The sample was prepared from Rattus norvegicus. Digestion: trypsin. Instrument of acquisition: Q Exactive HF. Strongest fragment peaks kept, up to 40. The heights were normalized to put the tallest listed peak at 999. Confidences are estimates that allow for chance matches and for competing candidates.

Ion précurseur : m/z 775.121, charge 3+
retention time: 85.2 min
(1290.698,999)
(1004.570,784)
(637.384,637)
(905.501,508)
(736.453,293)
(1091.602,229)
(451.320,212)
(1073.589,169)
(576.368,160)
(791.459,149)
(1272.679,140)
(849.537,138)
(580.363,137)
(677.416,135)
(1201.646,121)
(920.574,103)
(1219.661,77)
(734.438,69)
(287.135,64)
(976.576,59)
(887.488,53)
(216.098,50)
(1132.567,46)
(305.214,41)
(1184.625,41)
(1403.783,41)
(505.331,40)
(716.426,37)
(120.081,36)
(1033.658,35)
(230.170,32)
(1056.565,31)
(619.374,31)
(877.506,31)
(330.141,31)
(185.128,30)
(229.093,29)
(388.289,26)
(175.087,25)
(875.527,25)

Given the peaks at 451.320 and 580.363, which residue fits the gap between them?
A residue mass of 129.043, that of glutamate (E), matches the observed gap of 129.043.

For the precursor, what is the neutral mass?
Neutral mass = 3 × (m/z − 1.00728) = 2322.341 Da.

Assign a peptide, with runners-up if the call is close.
{"(+304.21)-SLATGGNVSQALALVGEK(+304.21)": "very high"}

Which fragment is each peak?
ion	m/z
b11	1290.698
b8	1004.570
y3	637.384
b7	905.501
y4	736.453
b9	1091.602
y1	451.320
b9-H2O	1073.589
b3	576.368
b6	791.459
b11-H2O	1272.679
y5	849.537
y2	580.363
b4	677.416
b10-H2O	1201.646
y6	920.574
b10	1219.661
b5	734.438
internal SQA	287.135
a8	976.576
b7-H2O	887.488
internal SQ	216.098
tag ion	305.214
b12	1403.783
b2	505.331
b5-H2O	716.426
y7	1033.658
y3-H2O	619.374
a7	877.506
internal TGGN	330.141
internal LA	185.128
internal GGN	229.093

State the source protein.
VPS8 subunit of CORVET complex (Vps8, A0A8I5XWN5), residues 452 to 469 (other genes whose proteins hold it: 1).